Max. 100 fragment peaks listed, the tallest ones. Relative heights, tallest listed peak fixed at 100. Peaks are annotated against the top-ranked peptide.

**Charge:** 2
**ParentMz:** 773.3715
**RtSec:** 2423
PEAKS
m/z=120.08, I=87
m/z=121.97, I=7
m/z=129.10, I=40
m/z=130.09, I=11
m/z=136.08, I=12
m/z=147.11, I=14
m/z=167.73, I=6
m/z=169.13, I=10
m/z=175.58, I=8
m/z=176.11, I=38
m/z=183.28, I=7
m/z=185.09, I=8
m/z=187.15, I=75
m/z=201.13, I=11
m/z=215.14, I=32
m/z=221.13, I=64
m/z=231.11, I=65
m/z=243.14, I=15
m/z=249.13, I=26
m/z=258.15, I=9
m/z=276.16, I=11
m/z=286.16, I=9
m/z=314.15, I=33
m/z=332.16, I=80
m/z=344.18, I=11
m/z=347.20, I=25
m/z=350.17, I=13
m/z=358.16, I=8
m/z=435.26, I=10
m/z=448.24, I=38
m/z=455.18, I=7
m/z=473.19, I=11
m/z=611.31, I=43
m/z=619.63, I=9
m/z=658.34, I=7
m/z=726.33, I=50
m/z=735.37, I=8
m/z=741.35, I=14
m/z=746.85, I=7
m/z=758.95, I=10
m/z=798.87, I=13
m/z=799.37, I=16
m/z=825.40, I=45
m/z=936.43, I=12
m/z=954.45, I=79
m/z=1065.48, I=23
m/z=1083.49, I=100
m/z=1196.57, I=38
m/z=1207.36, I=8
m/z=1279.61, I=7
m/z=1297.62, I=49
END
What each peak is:
147.11 y1+ +K
276.16 y2+ +E
347.20 y3+ +A
448.24 y4+ +T
611.31 y5+ +Y
726.33 y6+ +D
825.40 y7+ +V
954.45 y8+ +E
1083.49 y9+ +E
1196.57 y10+ +L
1297.62 y11+ +T
249.13 b2+ +FT
350.17 b3+ +T
129.10 y1-H2O+
130.09 y1-NH3+
258.15 y2-H2O+
936.43 y8-H2O+
1065.48 y9-H2O+
1279.61 y11-H2O+
231.11 b2-H2O+
332.16 b3-H2O+
221.13 a2+
187.15 TL-CO internal
215.14 TL internal
243.14 LE internal
344.18 TLE internal
358.16 EEV internal
473.19 EEVD internal
120.08 Imm-F
136.08 Imm-Y
Match: FTTLEEVDYTAEK
ID confidence: almost certain
Alternative assignments: n/a
Modifications: none
Formula: C69H104N14O26
Calculated monoisotopic mass: 1544.7246 Da
Share of listed intensity explained: 82%
Cleavages seen: 11 of 12
Organism: Trichoplusia ni
Observed mass: 1544.728 Da
Order taken from the database: F1-T2

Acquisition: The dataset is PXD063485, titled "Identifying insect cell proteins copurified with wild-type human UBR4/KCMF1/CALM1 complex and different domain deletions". Sample species: Trichoplusia ni. The protein sample was treated with trypsin for digestion. Precursors were fragmented using HCD; instrument: Orbitrap Exploris 480.